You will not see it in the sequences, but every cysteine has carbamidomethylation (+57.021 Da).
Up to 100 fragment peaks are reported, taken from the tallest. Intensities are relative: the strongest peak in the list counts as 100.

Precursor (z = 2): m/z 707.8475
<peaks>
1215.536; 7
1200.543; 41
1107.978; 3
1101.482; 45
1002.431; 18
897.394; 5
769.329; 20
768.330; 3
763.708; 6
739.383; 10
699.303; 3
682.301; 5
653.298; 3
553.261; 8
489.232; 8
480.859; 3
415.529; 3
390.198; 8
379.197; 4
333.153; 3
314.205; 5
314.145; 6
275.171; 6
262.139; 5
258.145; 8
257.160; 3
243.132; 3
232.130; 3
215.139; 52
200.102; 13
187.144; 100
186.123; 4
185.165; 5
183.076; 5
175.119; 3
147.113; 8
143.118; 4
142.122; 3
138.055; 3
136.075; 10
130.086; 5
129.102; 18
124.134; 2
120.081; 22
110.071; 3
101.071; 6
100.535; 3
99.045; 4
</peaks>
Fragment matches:
- 147.113: y1 +K
- 275.171: y2 +Q
- 390.198: y3 +D
- 553.261: y4 +Y
- 682.301: y5 +E
- 769.329: y6 +S
- 897.394: y7 +Q
- 1101.482: y9 +GF
- 1200.543: y10 +V
- 215.139: b2 +TI
- 314.205: b3 +V
- 129.102: y1-H2O
- 130.086: y1-NH3
- 257.160: y2-H2O
- 258.145: y2-NH3
- 187.144: a2
- 333.153: internal-GFQ
- 101.071: imm. Q
- 120.081: imm. F
- 136.075: imm. Y
First choice: TIVGFQSEYDQK
Est. probability: 99%
Precursor error: +2.0 ppm | Explained intensity: 73% | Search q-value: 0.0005 | Source protein: TonB-dependent receptor (Fjoh_3901, A5FD15) | Residues: 390-401 | Taxon: Flavobacterium johnsoniae | Residues the ladder does not order: T1-I2, G4-F5

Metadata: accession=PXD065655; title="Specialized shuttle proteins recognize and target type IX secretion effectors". Taxonomy: Flavobacterium johnsoniae. Conditions of this sample: strain: CJ1827 (streptomycin-resistant derivative of ATCC 17061); material: cell lysate; medium: Casitone Yeast Extract (CYE); extract: anti-GFP co-immunoprecipitation after DSSO cross-linking. The proteins were cleaved with trypsin. For these measurements the instrument was Q Exactive Plus. Processing: isotope clusters collapsed and converted to charge 1; other peaks left as measured.